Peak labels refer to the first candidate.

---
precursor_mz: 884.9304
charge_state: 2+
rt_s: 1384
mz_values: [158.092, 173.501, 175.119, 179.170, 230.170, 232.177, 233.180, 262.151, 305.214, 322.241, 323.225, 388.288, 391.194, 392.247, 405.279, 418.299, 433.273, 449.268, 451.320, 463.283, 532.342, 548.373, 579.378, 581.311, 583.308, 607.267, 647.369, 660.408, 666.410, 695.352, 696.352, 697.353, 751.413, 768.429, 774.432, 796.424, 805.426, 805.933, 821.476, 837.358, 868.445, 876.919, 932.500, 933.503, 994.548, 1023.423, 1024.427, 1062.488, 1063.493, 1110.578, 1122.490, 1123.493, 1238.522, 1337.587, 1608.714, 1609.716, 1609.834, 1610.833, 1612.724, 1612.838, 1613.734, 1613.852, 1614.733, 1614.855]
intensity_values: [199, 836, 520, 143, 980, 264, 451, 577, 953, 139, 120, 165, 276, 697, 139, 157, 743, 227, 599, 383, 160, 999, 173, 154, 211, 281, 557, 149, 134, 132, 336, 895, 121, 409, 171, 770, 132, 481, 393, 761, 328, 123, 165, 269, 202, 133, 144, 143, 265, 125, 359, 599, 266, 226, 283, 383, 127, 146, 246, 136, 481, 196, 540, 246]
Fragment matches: y1 175.12 | y2 262.15 | y3 391.19 | y5 607.27 | y7 837.36 | y9 1023.42 | y10 1122.49 | b1 433.27 | b2 532.34 | b3 647.37 | b6 932.50 | y1-NH3 158.09 | a1 405.28 | intact tag 305.21 | y9 M+1 1024.43
Suggested sequence: (tmtpro)-QVDVADTESEESR (very strong)
PTMs: a TMTpro tag on the N-terminus | Intensity explained: 27% | Bond coverage: 9 of 12 | Order not shown by the fragments: A5-D6, T7-E8, S9-E10

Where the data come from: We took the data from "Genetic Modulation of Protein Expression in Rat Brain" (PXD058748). Source species: Rattus norvegicus. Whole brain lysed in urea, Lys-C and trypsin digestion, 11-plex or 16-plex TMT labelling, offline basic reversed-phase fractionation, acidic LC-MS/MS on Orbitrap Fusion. The digesting enzyme was trypsin. Setup: Orbitrap Fusion, HCD.